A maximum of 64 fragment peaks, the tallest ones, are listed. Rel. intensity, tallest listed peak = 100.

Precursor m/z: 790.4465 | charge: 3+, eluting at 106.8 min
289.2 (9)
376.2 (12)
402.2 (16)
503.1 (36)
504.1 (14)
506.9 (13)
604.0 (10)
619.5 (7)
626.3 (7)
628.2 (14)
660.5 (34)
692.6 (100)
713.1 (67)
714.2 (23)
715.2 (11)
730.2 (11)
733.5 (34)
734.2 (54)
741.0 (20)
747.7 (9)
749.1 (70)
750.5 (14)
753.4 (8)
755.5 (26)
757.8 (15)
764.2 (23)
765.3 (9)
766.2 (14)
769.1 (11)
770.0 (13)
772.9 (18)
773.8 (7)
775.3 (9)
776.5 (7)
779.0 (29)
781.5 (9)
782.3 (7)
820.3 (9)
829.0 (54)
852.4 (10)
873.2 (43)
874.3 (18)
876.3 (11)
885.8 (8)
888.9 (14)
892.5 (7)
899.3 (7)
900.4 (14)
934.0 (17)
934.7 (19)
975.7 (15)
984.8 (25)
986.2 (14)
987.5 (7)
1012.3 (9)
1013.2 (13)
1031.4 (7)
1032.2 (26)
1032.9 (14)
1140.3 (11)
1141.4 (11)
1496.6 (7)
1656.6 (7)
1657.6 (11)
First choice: [+229.1629]-ILGLC[+57.0215]LLQNELC[+57.0215]PITLNR
P(correct): 90%
Alternative assignments: none close
Molecular formula: C101[13C]4H182N27[15N]O29S2
Share of listed intensity explained: 51%
Backbone bonds with an ion: 11 of 17
Taxon: Mus musculus
Precursor neutral mass: 2368.318 Da
Fragment matches: 289.2 -> y2; 402.2 -> y3; 503.1 -> y4; 504.1 -> y4 iso1; 626.3 -> b4; 628.2 -> b9++; 692.6 -> b10++; 713.1 -> y6; 714.2 -> y6 iso1; 749.1 -> b11++; 829.0 -> b12++; 873.2 -> y7; 874.3 -> y7 iso1; 899.3 -> b6; 934.0 -> b14++; 975.7 -> b15-H2O++; 984.8 -> b15++; 986.2 -> y8; 1012.3 -> b7; 1032.2 -> b16-H2O++; 1140.3 -> b8; 1496.6 -> b11; 1656.6 -> b12

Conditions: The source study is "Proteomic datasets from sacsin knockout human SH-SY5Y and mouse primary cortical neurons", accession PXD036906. The sample originates from Mus musculus. Proteins were digested with trypsin. Spectra were acquired by CID fragmentation. Fragment m/z values are accurate only to about 0.5.